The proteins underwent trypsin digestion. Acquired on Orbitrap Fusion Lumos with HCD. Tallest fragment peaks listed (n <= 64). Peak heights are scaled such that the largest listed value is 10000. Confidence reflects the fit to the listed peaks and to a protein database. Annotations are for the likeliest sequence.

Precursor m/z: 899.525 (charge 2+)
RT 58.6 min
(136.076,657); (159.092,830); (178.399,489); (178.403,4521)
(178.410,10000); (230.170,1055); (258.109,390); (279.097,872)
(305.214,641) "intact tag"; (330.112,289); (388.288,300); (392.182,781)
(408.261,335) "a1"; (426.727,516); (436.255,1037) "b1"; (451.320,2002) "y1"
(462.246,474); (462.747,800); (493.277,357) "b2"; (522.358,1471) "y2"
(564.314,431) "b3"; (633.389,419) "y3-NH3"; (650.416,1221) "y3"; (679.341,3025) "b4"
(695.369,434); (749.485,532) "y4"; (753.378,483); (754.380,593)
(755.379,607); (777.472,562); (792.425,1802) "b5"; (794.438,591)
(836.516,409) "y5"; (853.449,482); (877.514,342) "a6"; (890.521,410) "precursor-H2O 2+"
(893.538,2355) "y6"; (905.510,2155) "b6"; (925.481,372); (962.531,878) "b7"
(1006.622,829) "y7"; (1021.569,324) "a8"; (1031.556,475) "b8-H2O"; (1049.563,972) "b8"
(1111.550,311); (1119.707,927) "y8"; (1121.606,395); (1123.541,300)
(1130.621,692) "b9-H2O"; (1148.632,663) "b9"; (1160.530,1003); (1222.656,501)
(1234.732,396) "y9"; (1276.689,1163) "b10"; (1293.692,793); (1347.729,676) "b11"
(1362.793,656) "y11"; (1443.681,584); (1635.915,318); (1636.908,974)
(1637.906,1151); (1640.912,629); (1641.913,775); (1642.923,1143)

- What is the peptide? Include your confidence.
  1. (tmtpro)-MGADLLGSVQAK(tmtpro)	confident

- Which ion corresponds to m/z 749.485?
  The signal at m/z 749.485 corresponds to y4, namely the last 4 residues (VQAK), charge 1+.

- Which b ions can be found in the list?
  b1, b2, b3, b4, b5, b6, b7, b8, b9, b10 and b11.

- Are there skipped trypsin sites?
  Count: 0.

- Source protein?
  CLIP-associating protein 1 (CLASP1, Q7Z460), residues 947 to 958 (shared; other genes: 1).